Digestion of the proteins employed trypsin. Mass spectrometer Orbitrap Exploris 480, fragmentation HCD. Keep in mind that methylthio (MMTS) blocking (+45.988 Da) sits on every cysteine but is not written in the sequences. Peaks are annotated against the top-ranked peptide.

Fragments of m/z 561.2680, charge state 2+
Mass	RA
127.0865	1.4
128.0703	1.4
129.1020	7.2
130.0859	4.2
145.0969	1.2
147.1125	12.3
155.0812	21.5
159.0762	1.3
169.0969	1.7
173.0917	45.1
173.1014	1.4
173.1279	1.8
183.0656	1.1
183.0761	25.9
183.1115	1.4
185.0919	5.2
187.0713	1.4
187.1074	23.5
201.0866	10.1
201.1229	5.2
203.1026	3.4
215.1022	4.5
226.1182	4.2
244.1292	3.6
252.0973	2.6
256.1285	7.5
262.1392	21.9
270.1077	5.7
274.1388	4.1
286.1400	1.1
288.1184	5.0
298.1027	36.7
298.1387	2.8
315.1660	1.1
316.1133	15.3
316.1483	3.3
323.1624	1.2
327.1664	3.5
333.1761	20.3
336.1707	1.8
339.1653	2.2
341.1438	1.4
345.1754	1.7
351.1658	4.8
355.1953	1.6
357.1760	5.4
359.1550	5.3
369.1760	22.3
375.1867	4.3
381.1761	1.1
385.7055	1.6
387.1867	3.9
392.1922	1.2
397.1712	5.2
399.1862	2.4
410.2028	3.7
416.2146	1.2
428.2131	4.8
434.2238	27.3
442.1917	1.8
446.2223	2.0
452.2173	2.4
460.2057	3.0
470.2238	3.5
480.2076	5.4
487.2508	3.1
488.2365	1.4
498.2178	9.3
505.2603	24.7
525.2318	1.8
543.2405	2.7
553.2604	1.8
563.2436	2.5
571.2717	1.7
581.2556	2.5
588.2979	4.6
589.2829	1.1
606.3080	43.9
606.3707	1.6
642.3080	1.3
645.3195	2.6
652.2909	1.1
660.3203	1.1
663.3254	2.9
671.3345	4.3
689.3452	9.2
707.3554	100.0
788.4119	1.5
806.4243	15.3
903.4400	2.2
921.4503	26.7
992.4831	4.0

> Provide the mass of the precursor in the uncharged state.
1120.521 Da, where the mass equals 2 times (m/z − 1.00728).

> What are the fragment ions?
y1 +K: 147.1125
y2 +D: 262.1392
y3 +A: 333.1761
y4 +T: 434.2238
y5 +A: 505.2603
y6 +T: 606.3080
y7 +T: 707.3554
y8 +V: 806.4243
y9 +D: 921.4503
y10 +A: 992.4831
b2 +EA: 201.0866
b3 +D: 316.1133
y1-18: 129.1020
y1-17: 130.0859
y2-18: 244.1292
y3-18: 315.1660
y3-17: 316.1483
y4-18: 416.2146
y5-18: 487.2508
y5-17: 488.2365
y6-18: 588.2979
y6-17: 589.2829
y7-18: 689.3452
y7-18^2: 345.1754
y8-18: 788.4119
y9-18: 903.4400
b2-18: 183.0761
b3-18: 298.1027
b4-18: 397.1712
b5-18: 498.2178
a2: 173.0917
a3: 288.1184
internal-AD-28: 159.0762
internal-VT-28: 173.1279
internal-VT-18: 183.1115
internal-TT-18: 185.0919
internal-AD: 187.0713
internal-DV-28: 187.1074
internal-VT: 201.1229
internal-TT: 203.1026
internal-DV: 215.1022
internal-TTA-18: 256.1285
internal-TTA: 274.1388
internal-ADV: 286.1400
internal-ATAD: 359.1550
internal-TTAT: 375.1867
internal-ADVT: 387.1867

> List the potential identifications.
EADVTTATADK - firm

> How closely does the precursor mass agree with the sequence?
Referenced to the computed m/z of 561.2697, the error is -3.0 ppm.

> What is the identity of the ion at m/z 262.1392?
The ion y2 accounts for m/z 262.1392: the last 2 residues (DK), charge 1+.